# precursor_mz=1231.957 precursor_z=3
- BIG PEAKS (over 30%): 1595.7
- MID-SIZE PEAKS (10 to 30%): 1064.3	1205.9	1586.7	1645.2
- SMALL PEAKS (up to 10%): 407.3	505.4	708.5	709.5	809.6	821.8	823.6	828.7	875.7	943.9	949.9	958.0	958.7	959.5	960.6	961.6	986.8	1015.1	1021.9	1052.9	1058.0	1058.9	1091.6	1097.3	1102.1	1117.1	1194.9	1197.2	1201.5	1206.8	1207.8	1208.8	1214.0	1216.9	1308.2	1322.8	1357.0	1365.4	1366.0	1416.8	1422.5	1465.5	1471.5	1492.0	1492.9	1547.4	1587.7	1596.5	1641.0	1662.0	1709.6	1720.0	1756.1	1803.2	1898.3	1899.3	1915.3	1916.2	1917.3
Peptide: NYQVPYSINLNGTSTNILSNLSFSNK[Label:13C(6)15N(2)]PWTNYK[Label:13C(6)15N(2)]
Estimated confidence: weak
Next best: none found
Precursor neutral mass: 3692.849 Da
Peaks accounted for:
y21++ 1194.9
y23++ 1308.2
y24++ 1365.4
y26++ 1465.5
y28++ 1595.7
y28+++ 1064.3
y29++ 1645.2
b4 505.4
y28-H2O++ or y28-NH3++ 1586.7

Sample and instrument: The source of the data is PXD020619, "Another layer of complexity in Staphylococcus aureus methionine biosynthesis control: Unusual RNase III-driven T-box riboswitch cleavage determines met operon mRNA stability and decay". The biological material was derived from Staphylococcus aureus subsp. aureus str. Newman. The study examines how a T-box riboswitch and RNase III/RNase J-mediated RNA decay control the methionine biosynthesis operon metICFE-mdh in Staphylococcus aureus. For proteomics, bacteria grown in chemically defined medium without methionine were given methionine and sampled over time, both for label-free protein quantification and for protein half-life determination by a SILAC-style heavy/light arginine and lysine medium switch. Enzyme: trypsin. Fragmentation was carried out by CID. Fragments were measured at unit resolution, so match them within 0.5 m/z.